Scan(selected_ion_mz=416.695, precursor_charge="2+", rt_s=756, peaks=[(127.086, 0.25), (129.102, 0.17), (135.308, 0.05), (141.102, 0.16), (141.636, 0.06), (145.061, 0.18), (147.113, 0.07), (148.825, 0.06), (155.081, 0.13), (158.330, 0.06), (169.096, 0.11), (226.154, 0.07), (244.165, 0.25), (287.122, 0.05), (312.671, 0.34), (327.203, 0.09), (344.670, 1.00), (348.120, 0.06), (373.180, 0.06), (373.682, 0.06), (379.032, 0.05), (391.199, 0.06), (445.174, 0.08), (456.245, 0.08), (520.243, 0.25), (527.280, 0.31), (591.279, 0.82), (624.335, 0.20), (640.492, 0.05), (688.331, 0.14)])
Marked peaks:
int. GP-CO 127.086
y1-H2O 129.102
int. PA-CO 141.102
b2 145.061
y1 147.113
int. GP 155.081
int. PA 169.096
y2-H2O 226.154
y2 244.165
y6-CH4SO++ 312.671
y3-CH4SO 327.203
y6++ 344.670
int. AEM[+15.9949] 348.120
y7++ 373.180
y3 391.199
int. PAEM[+15.9949] 445.174
y4-CH4SO 456.245
y4 520.243
y5-CH4SO 527.280
y5 591.279
y6-CH4SO 624.335
y6 688.331
First choice: SGPAEM[+15.9949]PK, almost certain
Modifications: oxidation on M6
Chemical formula: C34H57N9O13S
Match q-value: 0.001
Protein: Uncharacterized protein (AXG93_4492s1540, A0A176W6C3)
Position in protein: 10-17
Species: Marchantia polymorpha
Measured neutral mass: 831.375 Da
Order taken from the database: none

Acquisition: Derived from Marchantia polymorpha. The sample was digested using trypsin. These are HCD spectra acquired on Orbitrap Exploris 480.